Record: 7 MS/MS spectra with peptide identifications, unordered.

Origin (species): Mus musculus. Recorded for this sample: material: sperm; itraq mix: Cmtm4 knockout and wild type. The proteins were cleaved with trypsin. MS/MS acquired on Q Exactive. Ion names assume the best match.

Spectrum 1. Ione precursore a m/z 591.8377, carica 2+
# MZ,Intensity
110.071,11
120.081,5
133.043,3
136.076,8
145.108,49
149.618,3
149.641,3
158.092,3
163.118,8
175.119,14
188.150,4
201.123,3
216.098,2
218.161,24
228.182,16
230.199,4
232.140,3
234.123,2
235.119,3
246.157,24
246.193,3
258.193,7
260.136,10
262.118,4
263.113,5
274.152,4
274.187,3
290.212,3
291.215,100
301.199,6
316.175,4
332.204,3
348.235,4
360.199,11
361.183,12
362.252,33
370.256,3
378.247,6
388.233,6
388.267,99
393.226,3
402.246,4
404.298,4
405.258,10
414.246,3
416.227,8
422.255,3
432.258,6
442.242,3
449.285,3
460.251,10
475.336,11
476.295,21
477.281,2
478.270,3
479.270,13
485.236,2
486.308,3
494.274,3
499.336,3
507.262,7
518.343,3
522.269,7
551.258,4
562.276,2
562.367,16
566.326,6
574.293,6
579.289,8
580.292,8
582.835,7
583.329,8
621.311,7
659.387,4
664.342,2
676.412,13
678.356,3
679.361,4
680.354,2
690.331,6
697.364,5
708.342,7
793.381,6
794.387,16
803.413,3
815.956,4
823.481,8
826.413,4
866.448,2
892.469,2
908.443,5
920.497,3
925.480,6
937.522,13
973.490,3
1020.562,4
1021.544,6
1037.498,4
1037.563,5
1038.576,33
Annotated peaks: y1+ +K[iTRAQ4plex] = 291.215 | y2+ +A = 362.252 | y3+ +L = 475.336 | y4+ +S = 562.367 | y5+ +N = 676.412 | y6+ +F = 823.481 | y7+ +N = 937.522 | b1+ +[iTRAQ4plex]-T = 246.157 | b2+ +N = 360.199 | b4+ +FN = 621.311 | b5+ +S = 708.342 | b7+ +LA = 892.469 | y1-NH3+ = 274.187 | y5-NH3+ = 659.387 | y7-NH3+ = 920.497 | b5-H2O+ = 690.331 | b6-H2O+ = 803.413 | a1+ = 218.161 | a2+ = 332.204 | a3+ = 479.270 | precursor-H2O++ = 582.835 | precursor-NH3++ = 583.329 | F immonium = 120.081 | whole tag = 145.108
Sequence: [iTRAQ4plex]-TNFNSLAK[iTRAQ4plex]
Estimated confidence: 99%
Calculated mass: 1181.6648 Da
Backbone bonds with an ion: 7 of 7
Protein: sn-1-specific diacylglycerol lipase ABHD11 (Abhd11, Q8K4F5)
Organism: Mus musculus

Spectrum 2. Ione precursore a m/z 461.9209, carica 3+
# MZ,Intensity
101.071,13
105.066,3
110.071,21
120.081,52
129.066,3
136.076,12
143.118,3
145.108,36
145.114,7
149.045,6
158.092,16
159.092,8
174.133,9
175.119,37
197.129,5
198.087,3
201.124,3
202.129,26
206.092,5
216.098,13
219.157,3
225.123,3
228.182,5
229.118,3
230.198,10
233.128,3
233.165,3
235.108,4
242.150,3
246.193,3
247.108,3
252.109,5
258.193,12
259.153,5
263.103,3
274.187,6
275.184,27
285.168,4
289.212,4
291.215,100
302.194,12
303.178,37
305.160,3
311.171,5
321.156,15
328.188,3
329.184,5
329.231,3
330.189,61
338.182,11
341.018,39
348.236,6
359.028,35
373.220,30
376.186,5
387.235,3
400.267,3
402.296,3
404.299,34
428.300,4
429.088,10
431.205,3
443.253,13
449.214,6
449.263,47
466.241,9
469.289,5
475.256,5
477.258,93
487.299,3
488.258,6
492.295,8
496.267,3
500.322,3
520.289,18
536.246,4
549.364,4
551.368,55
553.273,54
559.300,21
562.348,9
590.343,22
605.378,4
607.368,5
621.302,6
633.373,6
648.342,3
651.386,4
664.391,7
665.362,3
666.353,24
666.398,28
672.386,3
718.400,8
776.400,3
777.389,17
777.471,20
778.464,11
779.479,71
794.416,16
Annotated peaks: y1+ +R = 175.119 | y2+ +Y = 338.182 | y3+ +Q = 466.241 | y4+ +S = 553.273 | y5+ +L = 666.353 | y6+ +Q = 794.416 | b1+ +[iTRAQ4plex]-G = 202.129 | b2+ +Q = 330.189 | b3+ +F = 477.258 | b4+ +L = 590.343 | b5+ +Q = 718.400 | y1-NH3+ = 158.092 | y2-NH3+ = 321.156 | y3-NH3+ = 449.214 | y4-NH3+ = 536.246 | y5-H2O+ = 648.342 | y6-H2O+ = 776.400 | y6-NH3+ = 777.389 | a2+ = 302.194 | a3+ = 449.263 | a4+ = 562.348 | internal QLS-H2O = 311.171 | internal QLS = 329.184 | Q immonium = 101.071 | F immonium = 120.081 | Y immonium = 136.076 | whole tag = 145.108
Sequence: [iTRAQ4plex]-GQFLQLSQYR
Estimated confidence: 99%
Calculated mass: 1382.7428 Da
Backbone bonds with an ion: 9 of 9
Protein: GDH/6PGL endoplasmic bifunctional protein (H6pd, Q8CFX1)
Organism: Mus musculus

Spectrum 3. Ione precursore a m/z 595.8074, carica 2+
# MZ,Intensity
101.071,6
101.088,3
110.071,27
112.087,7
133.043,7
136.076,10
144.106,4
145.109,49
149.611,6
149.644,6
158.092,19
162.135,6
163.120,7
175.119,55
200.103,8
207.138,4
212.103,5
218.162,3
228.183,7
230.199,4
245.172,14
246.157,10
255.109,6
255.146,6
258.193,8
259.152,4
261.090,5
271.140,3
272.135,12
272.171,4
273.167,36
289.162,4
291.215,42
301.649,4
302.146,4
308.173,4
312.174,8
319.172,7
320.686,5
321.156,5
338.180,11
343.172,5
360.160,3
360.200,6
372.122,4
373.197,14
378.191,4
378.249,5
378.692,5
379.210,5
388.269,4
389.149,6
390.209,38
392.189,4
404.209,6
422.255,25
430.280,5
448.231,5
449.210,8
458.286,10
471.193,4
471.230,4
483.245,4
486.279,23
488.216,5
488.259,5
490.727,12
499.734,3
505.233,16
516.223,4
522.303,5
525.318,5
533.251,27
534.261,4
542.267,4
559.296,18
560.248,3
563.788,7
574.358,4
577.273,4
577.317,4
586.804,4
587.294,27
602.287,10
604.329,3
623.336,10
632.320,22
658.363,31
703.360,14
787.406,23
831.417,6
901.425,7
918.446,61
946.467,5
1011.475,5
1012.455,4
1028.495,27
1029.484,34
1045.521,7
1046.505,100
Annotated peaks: y1+ +R = 175.119 | y2+ +N = 289.162 | y3+ +A = 360.200 | y4+ +Q = 488.259 | y5+ +A = 559.296 | y6+ +V = 658.363 | y7+ +E = 787.406 | y8+ +M = 918.446 | b1+ +[iTRAQ4plex]-Q = 273.167 | b2+ +M = 404.209 | b3+ +E = 533.251 | b4+ +V = 632.320 | b5+ +A = 703.360 | b6+ +Q = 831.417 | y1-NH3+ = 158.092 | y2-NH3+ = 272.135 | y3-NH3+ = 343.172 | y4-NH3+ = 471.230 | y5-NH3+ = 542.267 | y8-NH3+ = 901.425 | b3-NH3+ = 516.223 | a1+ = 245.172 | a4+ = 604.329 | precursor-H2O++ = 586.804 | precursor-NH3++ = 587.294 | internal AQA = 271.140 | internal MEV = 360.160 | Q immonium = 101.071 | R-NH3 immonium = 112.087 | whole tag = 145.109
Sequence: [iTRAQ4plex]-QMEVAQANR
Estimated confidence: 99%
Calculated mass: 1189.5995 Da
Backbone bonds with an ion: 8 of 8
Protein: Dynactin subunit 1 (Dctn1, O08788)
Organism: Mus musculus

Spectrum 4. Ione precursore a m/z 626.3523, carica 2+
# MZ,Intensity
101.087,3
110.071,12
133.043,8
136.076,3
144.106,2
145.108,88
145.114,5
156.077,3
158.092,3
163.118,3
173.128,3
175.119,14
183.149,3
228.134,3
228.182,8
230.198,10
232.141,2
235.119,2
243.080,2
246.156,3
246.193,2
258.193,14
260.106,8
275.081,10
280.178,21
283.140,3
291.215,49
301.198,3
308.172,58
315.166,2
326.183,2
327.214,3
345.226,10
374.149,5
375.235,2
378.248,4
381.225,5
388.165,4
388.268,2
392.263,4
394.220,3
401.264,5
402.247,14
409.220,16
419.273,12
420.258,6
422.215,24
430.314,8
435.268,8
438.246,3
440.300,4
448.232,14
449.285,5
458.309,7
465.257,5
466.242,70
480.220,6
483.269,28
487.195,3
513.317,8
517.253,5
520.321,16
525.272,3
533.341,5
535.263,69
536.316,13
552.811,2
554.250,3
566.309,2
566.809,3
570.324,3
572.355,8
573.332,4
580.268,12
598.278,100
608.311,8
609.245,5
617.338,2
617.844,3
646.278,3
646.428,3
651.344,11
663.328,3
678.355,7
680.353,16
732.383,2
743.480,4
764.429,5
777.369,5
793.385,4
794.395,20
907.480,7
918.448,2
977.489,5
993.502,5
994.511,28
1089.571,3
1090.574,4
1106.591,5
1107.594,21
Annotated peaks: y1+ +K[iTRAQ4plex] = 291.215 | y2+ +Q = 419.273 | y3+ +T = 520.321 | y4+ +C[Carbamidomethyl] = 680.353 | y5+ +N = 794.395 | y6+ +L = 907.480 | y7+ +S = 994.511 | b1+ +[iTRAQ4plex]-I = 258.193 | b2+ +S = 345.226 | b3+ +L = 458.309 | b4+ +N = 572.355 | b5+ +C[Carbamidomethyl] = 732.383 | y2-H2O+ = 401.264 | y2-NH3+ = 402.247 | y4-NH3+ = 663.328 | y5-NH3+ = 777.369 | y7-NH3+ = 977.489 | b2-H2O+ = 327.214 | b3-H2O+ = 440.300 | a1+ = 230.198 | a3+ = 430.314 | precursor-NH3++ = 617.844 | internal SLN = 315.166 | internal LNC[Carbamidomethyl] = 388.165 | C(cam) immonium = 133.043 | whole tag = 145.108
Sequence: [iTRAQ4plex]-ISLNC[Carbamidomethyl]TQK[iTRAQ4plex]
Estimated confidence: 99%
Calculated mass: 1250.6896 Da
Backbone bonds with an ion: 7 of 7

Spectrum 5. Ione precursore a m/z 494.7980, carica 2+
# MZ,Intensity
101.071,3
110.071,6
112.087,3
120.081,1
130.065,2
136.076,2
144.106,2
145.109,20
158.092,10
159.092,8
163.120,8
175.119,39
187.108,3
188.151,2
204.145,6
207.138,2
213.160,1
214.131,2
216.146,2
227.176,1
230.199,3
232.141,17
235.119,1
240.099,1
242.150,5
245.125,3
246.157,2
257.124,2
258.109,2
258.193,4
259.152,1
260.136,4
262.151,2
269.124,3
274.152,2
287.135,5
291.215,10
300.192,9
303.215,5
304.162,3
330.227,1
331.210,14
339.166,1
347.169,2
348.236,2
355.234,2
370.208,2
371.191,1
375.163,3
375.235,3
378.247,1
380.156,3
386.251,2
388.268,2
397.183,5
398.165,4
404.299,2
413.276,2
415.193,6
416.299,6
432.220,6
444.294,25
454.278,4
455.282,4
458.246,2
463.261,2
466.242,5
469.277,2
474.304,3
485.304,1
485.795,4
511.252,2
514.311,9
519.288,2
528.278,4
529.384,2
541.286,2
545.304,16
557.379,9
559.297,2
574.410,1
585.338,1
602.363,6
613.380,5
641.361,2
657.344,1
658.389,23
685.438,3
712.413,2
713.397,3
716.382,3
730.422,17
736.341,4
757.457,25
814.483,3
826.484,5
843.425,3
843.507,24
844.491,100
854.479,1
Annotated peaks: y1+ +R = 175.119 | y2+ +E = 304.162 | y3+ +Q = 432.220 | y4+ +L = 545.304 | y5+ +L = 658.389 | y6+ +V = 757.457 | b1+ +[iTRAQ4plex]-S = 232.141 | b2+ +V = 331.210 | b3+ +L = 444.294 | b4+ +L = 557.379 | b5+ +Q = 685.438 | b6+ +E = 814.483 | y1-NH3+ = 158.092 | y2-NH3+ = 287.135 | y3-NH3+ = 415.193 | y4-NH3+ = 528.278 | y5-NH3+ = 641.361 | a1+ = 204.145 | a2+ = 303.215 | a3+ = 416.299 | a4+ = 529.384 | precursor-H2O++ = 485.795 | internal LLQ = 355.234 | internal LQE = 371.191 | Q immonium = 101.071 | R-NH3 immonium = 112.087 | whole tag = 145.109
Sequence: [iTRAQ4plex]-SVLLQER
Estimated confidence: 99%
Calculated mass: 987.5835 Da
Backbone bonds with an ion: 6 of 6
Protein: Signal recognition particle receptor subunit alpha (Srpra, Q9DBG7)
Organism: Mus musculus

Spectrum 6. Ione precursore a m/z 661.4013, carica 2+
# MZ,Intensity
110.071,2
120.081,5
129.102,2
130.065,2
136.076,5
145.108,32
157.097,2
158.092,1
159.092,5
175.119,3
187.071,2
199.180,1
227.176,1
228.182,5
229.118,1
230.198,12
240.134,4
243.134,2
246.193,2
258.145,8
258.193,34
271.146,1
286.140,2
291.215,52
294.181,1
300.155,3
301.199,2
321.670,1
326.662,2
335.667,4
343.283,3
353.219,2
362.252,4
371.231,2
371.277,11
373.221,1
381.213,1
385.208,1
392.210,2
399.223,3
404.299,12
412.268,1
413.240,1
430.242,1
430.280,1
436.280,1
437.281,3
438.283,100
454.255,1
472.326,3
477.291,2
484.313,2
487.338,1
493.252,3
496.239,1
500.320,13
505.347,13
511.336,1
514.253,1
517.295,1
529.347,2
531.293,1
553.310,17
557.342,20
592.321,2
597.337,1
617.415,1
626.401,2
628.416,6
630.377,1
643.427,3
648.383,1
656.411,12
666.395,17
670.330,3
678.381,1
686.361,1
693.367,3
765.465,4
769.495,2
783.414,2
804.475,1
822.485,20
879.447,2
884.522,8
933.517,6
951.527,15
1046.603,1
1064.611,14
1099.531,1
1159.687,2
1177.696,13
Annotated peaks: y1+ +K[iTRAQ4plex] = 291.215 | y2+ +F = 438.283 | y3+ +D = 553.310 | y4+ +L = 666.395 | y5+ +V = 765.465 | y6+ +G = 822.485 | y7+ +E = 951.527 | y8+ +I = 1064.611 | b1+ +[iTRAQ4plex]-L = 258.193 | b2+ +I = 371.277 | b3+ +E = 500.320 | b4+ +G = 557.342 | b5+ +V = 656.411 | b6+ +L = 769.495 | b7+ +D = 884.522 | y4-H2O+ = 648.383 | y6-H2O+ = 804.475 | y7-H2O+ = 933.517 | y8-H2O+ = 1046.603 | a1+ = 230.198 | a2+ = 343.283 | a3+ = 472.326 | a4+ = 529.347 | a5+ = 628.416 | internal GV-CO = 129.102 | internal GV = 157.097 | internal EG = 187.071 | internal LD = 229.118 | internal IE = 243.134 | internal EGV = 286.140 | internal IEG = 300.155 | internal GVLD = 385.208 | internal IEGV = 399.223 | F immonium = 120.081 | whole tag = 145.108
Sequence: [iTRAQ4plex]-LIEGVLDFK[iTRAQ4plex]
Estimated confidence: 99%
Calculated mass: 1320.7897 Da
Backbone bonds with an ion: 8 of 8
Protein: Carnitine O-acetyltransferase (Crat, P47934)
Organism: Mus musculus

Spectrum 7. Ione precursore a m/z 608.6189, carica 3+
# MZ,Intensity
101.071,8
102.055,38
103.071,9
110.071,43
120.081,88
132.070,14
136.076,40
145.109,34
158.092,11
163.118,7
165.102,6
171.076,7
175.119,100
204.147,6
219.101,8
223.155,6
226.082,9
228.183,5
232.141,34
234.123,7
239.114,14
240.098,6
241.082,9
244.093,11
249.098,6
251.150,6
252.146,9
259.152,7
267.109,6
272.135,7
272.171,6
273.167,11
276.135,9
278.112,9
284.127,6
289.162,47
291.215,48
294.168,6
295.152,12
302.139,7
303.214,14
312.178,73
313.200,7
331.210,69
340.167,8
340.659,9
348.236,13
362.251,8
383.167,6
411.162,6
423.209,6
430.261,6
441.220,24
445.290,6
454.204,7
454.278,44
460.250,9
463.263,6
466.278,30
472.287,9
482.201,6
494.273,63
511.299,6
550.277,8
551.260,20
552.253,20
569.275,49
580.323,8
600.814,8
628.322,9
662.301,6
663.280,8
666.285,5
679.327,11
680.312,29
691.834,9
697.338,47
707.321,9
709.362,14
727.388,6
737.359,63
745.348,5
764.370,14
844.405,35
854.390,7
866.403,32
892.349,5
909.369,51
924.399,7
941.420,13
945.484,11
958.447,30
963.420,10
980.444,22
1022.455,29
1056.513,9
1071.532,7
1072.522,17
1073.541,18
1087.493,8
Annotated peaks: y1+ +R = 175.119 | y2+ +H = 312.178 | y3+ +E = 441.220 | y4+ +Q = 569.275 | y5+ +Q = 697.338 | y6+ +F = 844.405 | y7+ +N = 958.447 | y8+ +E = 1087.493 | b1+ +[iTRAQ4plex]-S = 232.141 | b2+ +V = 331.210 | b3+ +Y = 494.273 | b5+ +NE = 737.359 | b6+ +E = 866.403 | b7+ +N = 980.444 | y1-NH3+ = 158.092 | y2-H2O+ = 294.168 | y2-NH3+ = 295.152 | y3-H2O+ = 423.209 | y4-NH3+ = 552.253 | y4-H2O++ = 276.135 | y5-H2O+ = 679.327 | y5-NH3+ = 680.312 | y5-H2O++ = 340.167 | y5-NH3++ = 340.659 | y7-NH3+ = 941.420 | b2-H2O+ = 313.200 | b7-NH3+ = 963.420 | a1+ = 204.147 | a2+ = 303.214 | a3+ = 466.278 | a5+ = 709.362 | internal NE-H2O = 226.082 | internal EH-CO = 239.114 | internal NE = 244.093 | internal EH-H2O = 249.098 | internal EH = 267.109 | internal YN = 278.112 | Q immonium = 101.071 | E immonium = 102.055 | H immonium = 110.071 | F immonium = 120.081 | Y immonium = 136.076 | whole tag = 145.109
Sequence: [iTRAQ4plex]-SVYNEENFQQEHR
Estimated confidence: 99%
Calculated mass: 1822.8356 Da
Backbone bonds with an ion: 11 of 12
Protein: Testis anion transporter 1 (Slc26a8, Q8R0C3)
Organism: Mus musculus